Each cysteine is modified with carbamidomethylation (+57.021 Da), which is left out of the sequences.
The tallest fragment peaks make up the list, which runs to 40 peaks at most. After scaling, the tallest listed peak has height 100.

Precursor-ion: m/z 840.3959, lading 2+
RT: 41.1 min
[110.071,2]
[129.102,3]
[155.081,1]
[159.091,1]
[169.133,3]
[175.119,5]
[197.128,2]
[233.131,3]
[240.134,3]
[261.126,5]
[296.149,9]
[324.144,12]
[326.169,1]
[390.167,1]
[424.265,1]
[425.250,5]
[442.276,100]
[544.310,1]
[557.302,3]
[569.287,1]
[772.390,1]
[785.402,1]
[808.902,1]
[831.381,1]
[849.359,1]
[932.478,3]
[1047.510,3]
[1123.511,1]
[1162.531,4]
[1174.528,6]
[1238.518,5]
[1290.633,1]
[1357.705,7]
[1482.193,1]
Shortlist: {"M[+15.9949]LEKDDFLDDPGLR": "99%"}
Modified residues: oxidation on M1
Precursor mass error: -5.9 ppm
Explained intensity: 76%
Bond coverage: 9 of 13
Residues the ladder does not order: M1-L2, L8-D9, P11-L13
Matched peaks:
y4 442.276
b10-CH4SO 1174.528
y4-NH3 425.250
b2 261.126
y1 175.119
b10 1238.518
y10 1162.531
y9 1047.510
y8 932.478
y5 557.302
a2 233.131
b2-CH4SO 197.128
internal-PG 155.081
b3-CH4SO 326.169
b3 390.167
y7 785.402
precursor-H2O++ 831.381
y11 1290.633
y4-H2O 424.265
b5-CH4SO 569.287

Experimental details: The sample was taken from Homo sapiens. Protein digestion was performed with trypsin. How were the ions fragmented? By HCD.